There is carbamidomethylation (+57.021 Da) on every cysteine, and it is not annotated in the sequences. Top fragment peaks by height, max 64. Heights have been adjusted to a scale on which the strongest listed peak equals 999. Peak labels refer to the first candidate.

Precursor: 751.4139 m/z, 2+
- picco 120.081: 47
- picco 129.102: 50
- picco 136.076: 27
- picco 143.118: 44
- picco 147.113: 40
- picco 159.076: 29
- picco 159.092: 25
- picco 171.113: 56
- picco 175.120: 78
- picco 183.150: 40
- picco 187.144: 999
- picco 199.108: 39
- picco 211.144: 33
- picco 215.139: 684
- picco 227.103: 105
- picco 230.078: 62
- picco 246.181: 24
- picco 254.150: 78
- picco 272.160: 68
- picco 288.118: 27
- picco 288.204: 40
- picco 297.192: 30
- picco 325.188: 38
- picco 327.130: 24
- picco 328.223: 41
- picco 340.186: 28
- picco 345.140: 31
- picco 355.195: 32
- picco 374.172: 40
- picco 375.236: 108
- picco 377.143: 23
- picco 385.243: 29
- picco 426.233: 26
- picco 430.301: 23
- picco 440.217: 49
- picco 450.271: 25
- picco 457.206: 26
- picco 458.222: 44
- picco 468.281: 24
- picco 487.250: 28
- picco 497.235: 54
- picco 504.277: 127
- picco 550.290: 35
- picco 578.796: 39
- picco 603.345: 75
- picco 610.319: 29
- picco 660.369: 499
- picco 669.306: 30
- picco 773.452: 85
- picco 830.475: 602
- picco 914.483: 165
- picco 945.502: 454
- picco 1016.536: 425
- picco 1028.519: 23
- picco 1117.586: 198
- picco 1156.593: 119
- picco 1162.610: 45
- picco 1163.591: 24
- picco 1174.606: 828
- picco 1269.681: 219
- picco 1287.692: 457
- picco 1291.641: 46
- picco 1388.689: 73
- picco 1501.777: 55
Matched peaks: 175.120 is y1, 288.204 is y2, 375.236 is y3, 504.277 is y4, 603.345 is y5, 660.369 is y6, 773.452 is y7, 830.475 is y8, 945.502 is y9, 1016.536 is y10, 1117.586 is y11, 1174.606 is y12, 1287.692 is y13, 215.139 is b2, 328.223 is b3, 385.243 is b4, 487.250 is y4-NH3, 550.290 is y11-H2O 2+, 1156.593 is y12-H2O, 1269.681 is y13-H2O, 468.281 is b5-H2O, 187.144 is a2, 143.118 is internal IG-CO, 159.076 is internal GT, 171.113 is internal IG, 254.150 is internal IGT-H2O, 272.160 is internal IGT, 288.118 is internal TAD, 345.140 is internal GTAD
Putative peptide: TIIGTADGLGVESLR
Confidence in the match: very strong, 99%
Could also be: none found
Calculated monoisotopic mass: 1500.8148 Da
Error: -1.0 ppm
Share of listed intensity explained: 81%
Bonds covered: 13 of 14
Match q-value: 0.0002
Termini: one end was not made by the enzyme

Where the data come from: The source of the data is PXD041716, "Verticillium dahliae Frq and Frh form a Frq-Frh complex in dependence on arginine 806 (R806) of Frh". The sample is from Verticillium dahliae JR2. Sample details: strain: JR2; material: mycelium; medium: simulated xylem medium; time: 2 days; extract: GFP pull-down eluate. The protease here was trypsin. MS used: Q Exactive HF. Fragment peaks have been charge-reduced to 1+ wherever their charge could be determined.